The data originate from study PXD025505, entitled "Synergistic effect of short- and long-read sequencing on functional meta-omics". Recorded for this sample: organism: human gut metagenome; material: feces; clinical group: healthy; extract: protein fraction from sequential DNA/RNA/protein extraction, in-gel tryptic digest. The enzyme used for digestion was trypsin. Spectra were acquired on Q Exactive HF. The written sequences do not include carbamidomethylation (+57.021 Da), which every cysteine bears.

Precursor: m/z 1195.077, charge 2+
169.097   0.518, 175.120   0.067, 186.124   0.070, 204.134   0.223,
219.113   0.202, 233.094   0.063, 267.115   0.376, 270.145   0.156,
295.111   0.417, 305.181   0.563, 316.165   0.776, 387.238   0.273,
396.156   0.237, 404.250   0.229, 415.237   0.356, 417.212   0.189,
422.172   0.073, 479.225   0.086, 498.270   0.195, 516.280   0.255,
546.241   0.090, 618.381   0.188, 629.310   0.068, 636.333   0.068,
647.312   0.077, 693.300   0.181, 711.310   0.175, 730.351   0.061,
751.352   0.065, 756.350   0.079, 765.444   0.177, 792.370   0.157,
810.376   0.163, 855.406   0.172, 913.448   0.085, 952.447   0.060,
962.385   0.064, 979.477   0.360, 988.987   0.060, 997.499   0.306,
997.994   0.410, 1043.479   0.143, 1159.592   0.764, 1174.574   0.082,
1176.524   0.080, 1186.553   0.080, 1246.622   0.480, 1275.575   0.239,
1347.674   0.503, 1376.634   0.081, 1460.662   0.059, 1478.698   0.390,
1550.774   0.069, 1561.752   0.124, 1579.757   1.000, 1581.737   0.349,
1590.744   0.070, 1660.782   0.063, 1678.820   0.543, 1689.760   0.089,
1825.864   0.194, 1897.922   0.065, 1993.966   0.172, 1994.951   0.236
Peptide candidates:
* YMTPAFVTMTSPCHFTLVTGK | firm, 99%
Molecular formula: C108H165N25O30S3 | Calculated monoisotopic mass: 2388.1316 Da | Intensity explained: 74% | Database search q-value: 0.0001 | Neutral mass: 2388.139 Da
Peak assignments: y2 = 204.134 | y3 = 305.181 | y4 = 404.250 | y6 = 618.381 | y7 = 765.444 | y10 = 1159.592 | y11 = 1246.622 | y12 = 1347.674 | y13 = 1478.698 | y14 = 1579.757 | y15 = 1678.820 | y16 = 1825.864 | y16++ = 913.448 | y18 = 1993.966 | y18++ = 997.499 | b2 = 295.111 | b3 = 396.156 | b6 = 711.310 | b7 = 810.376 | y2-H2O = 186.124 | y14-H2O = 1561.752 | y18-NH3++ = 988.987 | b5-H2O = 546.241 | b6-H2O = 693.300 | b7-H2O = 792.370 | a2 = 267.115 | precursor-NH3++ = 1186.553 | int(PA) = 169.097 | int(AF) = 219.113 | int(MT) = 233.094 | int(TPA) = 270.145 | int(PAF) = 316.165 | int(TPAF) = 417.212 | int(PAFVT) = 516.280 | int(PCHFTL) = 756.350 | y18++ iso1 = 997.994